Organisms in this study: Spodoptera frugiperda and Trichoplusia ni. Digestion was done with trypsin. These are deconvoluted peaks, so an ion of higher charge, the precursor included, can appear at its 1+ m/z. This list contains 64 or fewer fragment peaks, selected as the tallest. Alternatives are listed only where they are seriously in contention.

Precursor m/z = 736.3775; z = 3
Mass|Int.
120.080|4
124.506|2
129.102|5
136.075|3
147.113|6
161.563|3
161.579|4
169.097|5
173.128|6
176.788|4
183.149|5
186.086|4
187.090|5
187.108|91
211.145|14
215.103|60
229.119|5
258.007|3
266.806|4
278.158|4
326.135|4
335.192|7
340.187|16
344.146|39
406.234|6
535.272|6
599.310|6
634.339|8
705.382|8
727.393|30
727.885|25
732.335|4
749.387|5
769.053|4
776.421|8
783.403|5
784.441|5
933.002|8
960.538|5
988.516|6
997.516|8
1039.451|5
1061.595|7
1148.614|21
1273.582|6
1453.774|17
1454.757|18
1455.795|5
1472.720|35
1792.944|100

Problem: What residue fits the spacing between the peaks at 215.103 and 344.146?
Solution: It works out to 129.043, which fits glutamate (E) (residue mass 129.043).

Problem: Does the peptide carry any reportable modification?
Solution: The answer is no.

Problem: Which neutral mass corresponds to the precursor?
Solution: Neutral mass = 3 × (m/z − 1.00728) = 2206.111 Da.

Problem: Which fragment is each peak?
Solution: 129.102 = y1-18, 147.113 = y1, 169.097 = int(AP), 183.149 = int(PL-28), 187.108 = a2, 211.145 = int(PL), 215.103 = b2, 229.119 = int(VE), 326.135 = b3-18, 335.192 = y3, 340.187 = int(PLE), 344.146 = b3, 406.234 = y4, 535.272 = y5, 634.339 = y6, 705.382 = y7, 727.393 = y15^2+, 776.421 = y8, 783.403 = y16-17^2+, 960.538 = y10, 988.516 = y20-17^2+, 1061.595 = y11, 1148.614 = y12, 1453.774 = y15, 1792.944 = y18

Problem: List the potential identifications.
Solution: DVEAPLEPAHSTAIAAVEASTK (secure)

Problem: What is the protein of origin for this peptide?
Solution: Pyruvate kinase (LOC113500423, A0A7E5W8P4, Trichoplusia ni), residues 406 to 427.

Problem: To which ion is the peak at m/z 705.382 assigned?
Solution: You are looking at y7 at m/z 705.382, which corresponds to the last 7 residues (AVEASTK), charge 1+.

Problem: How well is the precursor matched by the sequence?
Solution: Calculated m/z: 736.3779; error: -0.5 ppm.

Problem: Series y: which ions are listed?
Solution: y1, y3, y4, y5, y6, y7, y8, y10, y11, y12, y15 and y18.